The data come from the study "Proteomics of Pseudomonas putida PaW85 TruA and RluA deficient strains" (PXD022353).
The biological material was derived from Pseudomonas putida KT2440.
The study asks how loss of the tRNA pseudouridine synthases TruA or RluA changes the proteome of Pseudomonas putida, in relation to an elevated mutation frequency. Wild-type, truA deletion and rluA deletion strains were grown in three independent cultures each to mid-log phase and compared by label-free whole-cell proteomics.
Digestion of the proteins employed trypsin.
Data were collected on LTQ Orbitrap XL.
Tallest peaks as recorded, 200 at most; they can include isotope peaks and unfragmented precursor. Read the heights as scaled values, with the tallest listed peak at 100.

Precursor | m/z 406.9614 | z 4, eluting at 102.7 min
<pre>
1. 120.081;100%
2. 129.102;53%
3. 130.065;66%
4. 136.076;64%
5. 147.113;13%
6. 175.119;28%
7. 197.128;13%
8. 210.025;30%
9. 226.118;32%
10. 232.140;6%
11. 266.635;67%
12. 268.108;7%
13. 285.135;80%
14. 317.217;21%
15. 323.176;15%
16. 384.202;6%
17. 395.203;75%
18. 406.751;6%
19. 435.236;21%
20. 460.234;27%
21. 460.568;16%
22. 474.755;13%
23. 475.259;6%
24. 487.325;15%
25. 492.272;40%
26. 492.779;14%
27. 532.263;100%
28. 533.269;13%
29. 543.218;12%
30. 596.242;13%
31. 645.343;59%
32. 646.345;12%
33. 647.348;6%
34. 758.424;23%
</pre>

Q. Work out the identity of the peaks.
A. 532.263: y4+; 120.081: F immonium; 285.135: internal-FH; 395.203: y3+; 266.635: y4++; 136.076: Y immonium; 645.343: y5+; 492.272: y8++; 226.118: internal-PQ; 175.119: y1+; 460.234: y11+++; 758.424: y6+; 435.236: y7-NH3++; 460.568: y11+++ M+1; 323.176: y5++; 533.269: y4+ M+1; 646.345: y5+ M+1; 543.218: internal-FHEE; 384.202: b3+; 647.348: y5+ M+2; 232.140: y2+

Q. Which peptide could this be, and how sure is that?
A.
1. VFHEEPQILHYGR (0.99)

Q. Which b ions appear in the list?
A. b3.

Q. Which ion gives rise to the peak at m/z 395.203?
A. m/z 395.203 is labelled y3+, which refers to the last 3 residues (YGR), charge 1+.